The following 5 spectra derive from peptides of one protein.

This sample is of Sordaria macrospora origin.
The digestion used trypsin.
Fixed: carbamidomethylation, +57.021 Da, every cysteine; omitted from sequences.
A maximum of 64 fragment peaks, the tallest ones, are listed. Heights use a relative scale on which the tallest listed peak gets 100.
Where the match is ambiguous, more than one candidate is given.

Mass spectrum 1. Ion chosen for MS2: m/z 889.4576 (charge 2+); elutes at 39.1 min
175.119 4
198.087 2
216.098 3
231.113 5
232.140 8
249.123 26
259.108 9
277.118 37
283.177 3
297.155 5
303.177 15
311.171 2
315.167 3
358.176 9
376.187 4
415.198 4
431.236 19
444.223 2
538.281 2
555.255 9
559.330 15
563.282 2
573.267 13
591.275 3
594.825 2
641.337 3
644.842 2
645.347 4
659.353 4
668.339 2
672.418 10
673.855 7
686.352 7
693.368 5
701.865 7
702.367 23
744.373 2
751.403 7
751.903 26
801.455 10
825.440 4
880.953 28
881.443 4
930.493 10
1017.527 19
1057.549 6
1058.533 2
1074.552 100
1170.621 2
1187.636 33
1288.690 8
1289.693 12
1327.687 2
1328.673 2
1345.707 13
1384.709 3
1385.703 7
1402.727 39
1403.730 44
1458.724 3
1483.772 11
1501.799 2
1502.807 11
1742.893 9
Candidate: EFVGGTIGSEELKQAGR
ID confidence: 99%
Labelled peaks: y10 1074.552, y14 iso1 1403.730, y14 1402.727, b2 277.118, y11 1187.636, precursor-NH3++ 880.953, a2 249.123, y9 1017.527, y4 431.236, y3 303.177, y5 559.330, b6-H2O 573.267, y13 1345.707, y12 iso1 1289.693, y15-H2O 1483.772, y7 801.455, y6 672.418, y8 930.493, b2-H2O 259.108, b3-H2O 358.176, y12 1288.690, y2 232.140, b7-H2O 686.352, y14-NH3 1385.703, y14++ 701.865, y15++ 751.403, b3 376.187, b4-H2O 415.198, y1 175.119, b6 591.275, int. VGGT 315.167, b14-NH3 1458.724, y14-H2O 1384.709, int. GGT 216.098, int. GGT-H2O 198.087, y15 1501.799, y13-NH3 1328.673, y12++ 644.842, y13-H2O 1327.687, y11-NH3 1170.621, a6 563.282

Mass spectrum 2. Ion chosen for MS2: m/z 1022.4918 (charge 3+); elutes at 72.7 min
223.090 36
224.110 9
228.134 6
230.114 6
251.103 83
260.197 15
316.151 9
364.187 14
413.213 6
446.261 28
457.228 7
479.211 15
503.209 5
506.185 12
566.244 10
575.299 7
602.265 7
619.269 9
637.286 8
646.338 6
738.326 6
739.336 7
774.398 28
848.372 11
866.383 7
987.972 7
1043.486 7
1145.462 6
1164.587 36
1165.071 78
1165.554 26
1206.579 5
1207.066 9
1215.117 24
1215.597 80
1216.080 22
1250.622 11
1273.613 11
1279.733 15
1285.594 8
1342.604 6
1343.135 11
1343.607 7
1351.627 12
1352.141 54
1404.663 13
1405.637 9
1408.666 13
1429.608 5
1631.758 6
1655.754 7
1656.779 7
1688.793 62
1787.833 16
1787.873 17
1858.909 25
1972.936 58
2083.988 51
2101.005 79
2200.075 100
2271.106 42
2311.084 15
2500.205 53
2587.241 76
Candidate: SYIDSATGAVQNAVGNIMGNRGDQAEGELK
ID confidence: 99%
Labelled peaks: y21 2200.075, b2 251.103, y20 2101.005, y26 2587.241, y16 1688.793, y19 1972.936, y25 2500.205, y20-NH3 2083.988, y22 2271.106, y23++ 1164.587, y7 774.398, y4 446.261, y18 1858.909, y24++ 1215.117, y17 1787.873, y2 260.197, y23-NH3 2311.084, b4 479.211, b3 364.187, y13 1404.663, y27++ 1351.627, y25++ 1250.622, b9-H2O 848.372, y27-NH3++ 1343.135, y12 1273.613, b5 566.244, int. IDS 316.151, b6-H2O 619.269, y26-NH3++ 1285.594, b6 637.286, y5 575.299, b9 866.383, y6 646.338, y15 1631.758, int. ATG 230.114, int. AVQN 413.213, int. VQ 228.134, b7 738.326, y24-NH3++ 1206.579

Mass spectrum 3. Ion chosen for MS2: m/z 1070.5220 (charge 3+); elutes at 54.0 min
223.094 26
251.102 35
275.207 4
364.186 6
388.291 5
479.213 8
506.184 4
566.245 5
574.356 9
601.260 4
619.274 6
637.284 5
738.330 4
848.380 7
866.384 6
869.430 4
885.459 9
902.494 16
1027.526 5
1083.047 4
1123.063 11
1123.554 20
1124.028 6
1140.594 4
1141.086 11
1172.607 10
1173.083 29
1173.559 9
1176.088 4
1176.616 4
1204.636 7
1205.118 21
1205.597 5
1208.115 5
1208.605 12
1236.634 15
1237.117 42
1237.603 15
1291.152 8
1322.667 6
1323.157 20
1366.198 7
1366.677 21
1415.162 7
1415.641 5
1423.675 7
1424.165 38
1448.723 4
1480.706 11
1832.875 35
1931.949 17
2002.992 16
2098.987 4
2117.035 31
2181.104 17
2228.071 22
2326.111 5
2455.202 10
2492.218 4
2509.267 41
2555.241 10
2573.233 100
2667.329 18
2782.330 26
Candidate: SYIDSATGAVQNAVGNIM(ox)GNRGDQAEGELKK
ID confidence: 99%
Labelled peaks: y25 2573.233, y25-CH4SO 2509.267, b2 251.102, y17 1832.875, y20 2117.035, y21-NH3 2228.071, y27-CH4SO 2667.329, y18 1931.949, y21-CH4SO 2181.104, y19 2002.992, y8 902.494, y24++ 1236.634, y21++ 1123.063, y25-H2O 2555.241, y24-NH3 2455.202, y22++ 1172.607, y5 574.356, y8-NH3 885.459, b4 479.213, y28++ 1423.675, b9-H2O 848.380, y28-NH3++ 1415.162, y27++ 1366.198, b6-H2O 619.274, b3 364.186, y26++ 1322.667, b9 866.384, y3 388.291, b5 566.245, b6 637.284, y23++ 1208.115, y22-H2O 2326.111, b7 738.330, y22-CH4SO++ 1140.594, y2 275.207

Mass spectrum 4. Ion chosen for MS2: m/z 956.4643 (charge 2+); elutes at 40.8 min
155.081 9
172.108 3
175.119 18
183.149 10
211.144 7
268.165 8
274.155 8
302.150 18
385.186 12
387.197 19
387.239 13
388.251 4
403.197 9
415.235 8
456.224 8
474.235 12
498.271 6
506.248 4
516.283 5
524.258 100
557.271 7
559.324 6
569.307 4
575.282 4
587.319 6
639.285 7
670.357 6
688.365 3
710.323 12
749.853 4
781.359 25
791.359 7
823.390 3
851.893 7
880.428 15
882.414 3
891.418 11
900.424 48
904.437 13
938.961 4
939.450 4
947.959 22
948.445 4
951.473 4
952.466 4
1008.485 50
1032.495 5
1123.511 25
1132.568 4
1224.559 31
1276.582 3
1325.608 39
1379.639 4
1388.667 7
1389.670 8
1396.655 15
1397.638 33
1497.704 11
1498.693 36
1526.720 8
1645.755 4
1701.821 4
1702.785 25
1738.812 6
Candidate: LPGFTATTDGAVAADHPDR
ID confidence: 99%
Labelled peaks: y4 524.258, y10 1008.485, y13 1325.608, y12 1224.559, y11 1123.511, y7 781.359, precursor-NH3++ 947.959, y3 387.197, y1 175.119, int. PGF 302.150, y8 880.428, y14 1396.655, b9 904.437, a4 387.239, y6 710.323, int. PGFTA 474.235, y15 1497.704, y18-NH3++ 891.418, a2 183.149, int. PGFT 403.197, int. PG 155.081, b4 415.235, b3 268.165, b15 iso1 1389.670, b2 211.144, y5 639.285, b15 1388.667, b6 587.319, a6 559.324, b5-H2O 498.271, b7-H2O 670.357, b5 516.283, b11 1032.495, int. PGFTAT 575.282, y9 951.473, b6-H2O 569.307, y4-H2O 506.248, b7 688.365

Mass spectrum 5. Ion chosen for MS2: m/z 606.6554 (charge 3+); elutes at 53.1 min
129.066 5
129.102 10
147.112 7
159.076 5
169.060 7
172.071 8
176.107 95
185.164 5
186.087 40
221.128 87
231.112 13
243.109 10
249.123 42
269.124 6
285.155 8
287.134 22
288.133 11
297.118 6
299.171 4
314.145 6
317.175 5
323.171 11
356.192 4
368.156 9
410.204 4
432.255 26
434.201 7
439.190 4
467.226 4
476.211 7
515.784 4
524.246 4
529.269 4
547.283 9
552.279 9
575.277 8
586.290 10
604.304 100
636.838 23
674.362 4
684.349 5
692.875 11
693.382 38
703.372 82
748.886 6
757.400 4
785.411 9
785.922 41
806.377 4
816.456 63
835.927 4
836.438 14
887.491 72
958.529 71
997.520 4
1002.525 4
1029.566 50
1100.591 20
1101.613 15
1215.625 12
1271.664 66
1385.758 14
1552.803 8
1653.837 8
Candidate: FTGQLGNAAAALVGDREK
ID confidence: 99%
Labelled peaks: b6 604.304, a2 221.128, y6 703.372, y8 887.491, y9 958.529, b14 1271.664, y7 816.456, y10 1029.566, b2 249.123, int. GQ 186.087, y3 432.255, int. TGQ 287.134, y11 1100.591, b17++ 836.438, b2-H2O 231.112, b3-H2O 288.133, y14++ 692.875, y1-H2O 129.102, b6-H2O 586.290, int. GNA 243.109, b5 547.283, y16++ 785.411, b17-H2O 1653.837, int. LGN 285.155, int. GN 172.071, y16-NH3 1552.803, y1 147.112, b4 434.201, int. GNAA 314.145, int. TGQ-H2O 269.124, int. TG 159.076, int. GQLG 356.192, b5-H2O 529.269, int. GQL 299.171

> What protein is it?
CsbD-like domain-containing protein (SMACR_07519, A0A8S8ZYG0).

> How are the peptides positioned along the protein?
SYIDSATGAVQNAVGNIMGNRGDQAEGELK (11-40), SYIDSATGAVQNAVGNIMGNRGDQAEGELKK (11-41), LPGFTATTDGAVAADHPDR (57-75), EFVGGTIGSEELKQAGR (89-105), FTGQLGNAAAALVGDREK (131-148).

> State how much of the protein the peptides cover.
They cover 85 of 183 residues (46%).